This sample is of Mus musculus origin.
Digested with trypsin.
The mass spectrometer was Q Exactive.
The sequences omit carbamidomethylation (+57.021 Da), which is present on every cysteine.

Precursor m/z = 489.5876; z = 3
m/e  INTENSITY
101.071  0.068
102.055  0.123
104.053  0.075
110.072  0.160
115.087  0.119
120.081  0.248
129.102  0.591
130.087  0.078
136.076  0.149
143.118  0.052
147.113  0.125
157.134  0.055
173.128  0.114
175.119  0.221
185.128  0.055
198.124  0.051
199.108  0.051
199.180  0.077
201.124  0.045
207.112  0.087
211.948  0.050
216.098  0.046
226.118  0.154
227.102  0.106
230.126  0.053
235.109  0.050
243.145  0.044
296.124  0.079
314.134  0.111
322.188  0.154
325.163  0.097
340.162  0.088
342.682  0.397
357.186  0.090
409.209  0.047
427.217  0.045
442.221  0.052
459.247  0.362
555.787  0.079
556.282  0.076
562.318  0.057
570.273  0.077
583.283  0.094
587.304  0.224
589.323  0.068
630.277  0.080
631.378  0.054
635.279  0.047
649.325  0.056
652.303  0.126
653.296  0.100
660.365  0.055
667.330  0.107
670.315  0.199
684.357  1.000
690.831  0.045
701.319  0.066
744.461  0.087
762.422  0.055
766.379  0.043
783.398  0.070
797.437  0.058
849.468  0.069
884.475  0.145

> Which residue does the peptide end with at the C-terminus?
Arginine [R].

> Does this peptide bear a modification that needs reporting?
No, none.

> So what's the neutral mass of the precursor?
The value is 1465.741 Da, the product of (m/z − 1.00728) and 3.

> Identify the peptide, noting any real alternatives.
- KNNPESLPQHFR [99%]

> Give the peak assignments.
{"175.119": "y1", "322.188": "y2", "459.247": "y3", "230.126": "y3²⁺", "587.304": "y4", "684.357": "y5", "342.682": "y5²⁺", "797.437": "y6", "884.475": "y7", "555.787": "y9²⁺", "243.145": "b2", "357.186": "b3", "583.283": "b5", "670.315": "b6", "783.398": "b7", "442.221": "y3-NH3", "570.273": "y4-NH3", "667.330": "y5-NH3", "226.118": "b2-NH3", "340.162": "b3-NH3", "652.303": "b6-H2O", "766.379": "b7-NH3", "173.128": "int SL-CO", "199.108": "int PE-CO", "201.124": "int SL", "227.102": "int PE", "296.124": "int PES-H2O", "314.134": "int PES", "427.217": "int PESL", "101.071": "immonium Q", "102.055": "immonium E", "110.072": "immonium H", "120.081": "immonium F"}